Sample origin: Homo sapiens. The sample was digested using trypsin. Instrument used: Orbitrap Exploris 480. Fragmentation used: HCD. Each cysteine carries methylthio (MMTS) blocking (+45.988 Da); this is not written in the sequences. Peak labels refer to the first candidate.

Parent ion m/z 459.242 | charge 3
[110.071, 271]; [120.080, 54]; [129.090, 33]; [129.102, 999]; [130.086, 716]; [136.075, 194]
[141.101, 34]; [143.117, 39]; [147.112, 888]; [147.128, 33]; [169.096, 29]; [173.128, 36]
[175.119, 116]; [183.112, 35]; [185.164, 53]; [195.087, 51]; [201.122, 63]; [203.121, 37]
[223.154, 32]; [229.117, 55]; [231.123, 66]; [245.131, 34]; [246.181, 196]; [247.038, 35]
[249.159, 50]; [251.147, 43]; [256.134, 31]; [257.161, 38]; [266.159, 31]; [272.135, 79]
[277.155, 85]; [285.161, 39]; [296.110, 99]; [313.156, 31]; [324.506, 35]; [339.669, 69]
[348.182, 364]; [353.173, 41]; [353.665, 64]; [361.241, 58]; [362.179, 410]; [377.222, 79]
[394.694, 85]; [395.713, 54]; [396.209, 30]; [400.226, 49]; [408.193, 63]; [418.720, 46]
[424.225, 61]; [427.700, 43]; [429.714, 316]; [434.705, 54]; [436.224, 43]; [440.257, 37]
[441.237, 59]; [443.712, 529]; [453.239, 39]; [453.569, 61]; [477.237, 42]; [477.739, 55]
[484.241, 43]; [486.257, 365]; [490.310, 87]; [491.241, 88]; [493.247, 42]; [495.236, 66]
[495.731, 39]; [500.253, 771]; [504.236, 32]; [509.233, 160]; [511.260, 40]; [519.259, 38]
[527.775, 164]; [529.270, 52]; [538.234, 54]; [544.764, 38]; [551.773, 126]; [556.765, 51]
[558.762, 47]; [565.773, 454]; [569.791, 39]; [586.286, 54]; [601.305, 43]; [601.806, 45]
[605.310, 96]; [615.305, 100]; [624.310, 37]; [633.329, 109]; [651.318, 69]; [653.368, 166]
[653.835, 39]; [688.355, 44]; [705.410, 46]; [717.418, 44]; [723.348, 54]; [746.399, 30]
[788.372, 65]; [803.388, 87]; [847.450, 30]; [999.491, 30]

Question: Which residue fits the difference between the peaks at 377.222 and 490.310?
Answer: Gap: 113.088 | Match: leucine or isoleucine (L/I) | Residue mass: 113.084

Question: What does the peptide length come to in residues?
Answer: A total of 11 residues.

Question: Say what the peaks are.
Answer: y(1)-H2O+ (129.102), y(1)+ (147.112), b(8)++ (500.253), y(1)-NH3+ (130.086), b(7)++ (443.712), b(9)++ (565.773), b(6)++ (362.179), immonium H (110.071), y(2)+ (246.181), immonium Y (136.075), y(5)+ (653.368), b(10)++ (615.305), b(8)-H2O++ (491.241), y(4)+ (490.310), int(YI) (277.155), b(2)+ (272.135), y(3)+ (377.222), b(6)-NH3++ (353.665), int(YIM) (408.193), prec-NH3+++ (453.569), y(7)++ (424.225), b(6)+ (723.348), b(7)-H2O++ (434.705), y(6)++ (395.713), b(5)+ (586.286), b(4)+ (529.270), int(GH) (195.087), b(9)-H2O++ (556.765), int(YI-CO) (249.159), b(3)+ (400.226), y(10)-NH3++ (601.806), prec++ (688.355), y(10)-H2O++ (601.305), b(6)-H2O++ (353.173), b(4)-H2O+ (511.260), prec-H2O+++ (453.239), int(IM) (245.131), b(4)-H2O++ (256.134), y(7)+ (847.450), b(8)+ (999.491)

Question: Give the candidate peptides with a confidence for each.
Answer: RDKEGHYIMVK
Confidence in the match: 0.99
Close rivals: n/a

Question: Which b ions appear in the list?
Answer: b2, b3, b4, b5, b6, b7, b8, b9 and b10.

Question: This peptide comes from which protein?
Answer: LINE-1 retrotransposable element ORF2 protein (O00370), residues 91 to 101.

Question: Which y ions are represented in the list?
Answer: y1, y2, y3, y4, y5, y6 and y7.